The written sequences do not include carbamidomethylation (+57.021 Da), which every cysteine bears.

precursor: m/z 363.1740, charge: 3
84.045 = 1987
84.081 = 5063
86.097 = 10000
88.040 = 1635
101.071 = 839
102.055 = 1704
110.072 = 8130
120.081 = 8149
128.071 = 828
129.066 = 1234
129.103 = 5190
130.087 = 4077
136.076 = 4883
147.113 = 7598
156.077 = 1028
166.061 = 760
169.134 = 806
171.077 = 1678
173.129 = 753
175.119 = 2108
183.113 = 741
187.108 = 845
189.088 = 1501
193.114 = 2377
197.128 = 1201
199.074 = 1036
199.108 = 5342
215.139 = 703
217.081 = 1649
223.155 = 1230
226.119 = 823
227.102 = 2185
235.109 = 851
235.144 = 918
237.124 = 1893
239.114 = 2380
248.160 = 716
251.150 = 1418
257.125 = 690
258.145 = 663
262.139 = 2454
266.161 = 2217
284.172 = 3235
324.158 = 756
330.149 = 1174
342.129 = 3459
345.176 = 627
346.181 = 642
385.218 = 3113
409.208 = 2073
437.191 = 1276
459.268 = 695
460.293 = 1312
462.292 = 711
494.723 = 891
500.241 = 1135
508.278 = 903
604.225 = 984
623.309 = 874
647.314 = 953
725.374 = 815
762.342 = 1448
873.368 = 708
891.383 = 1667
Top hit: VPEDFDTHK, 99%
PTMs: none
Calculated mass: 1086.4982 Da
Error: +1.8 ppm
Intensity explained: 54%
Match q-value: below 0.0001
Protein: Probable 2-oxoadipate dehydrogenase complex component E1 homolog (ogdh-2, Q23629)
Position in protein: 531-539
Taxon: Caenorhabditis elegans
Peak labels:
y(1)	147.113
y(2)	284.172
y(3)	385.218
y(3) 2+	193.114
y(4)	500.241
y(5)	647.314
y(5) 2+	324.158
y(6)	762.342
y(7)	891.383
y(8) 2+	494.723
y(8) 3+	330.149
b(2)	197.128
y(1)-H2O	129.103
y(1)-NH3	130.087
y(2)-H2O	266.161
y(7)-H2O	873.368
y(7)-H2O 2+	437.191
a(2)	169.134
int PED	342.129
int PEDFD	604.225
immonium E-H2O	84.045
immonium K-NH3	84.081
immonium D	88.040
immonium E	102.055
immonium H	110.072
immonium F	120.081

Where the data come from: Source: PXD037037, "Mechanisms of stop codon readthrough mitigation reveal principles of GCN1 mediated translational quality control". The study's record names Caenorhabditis elegans and Homo sapiens. The enzyme used for digestion was trypsin. Instrument: Q Exactive HF; fragmentation: HCD.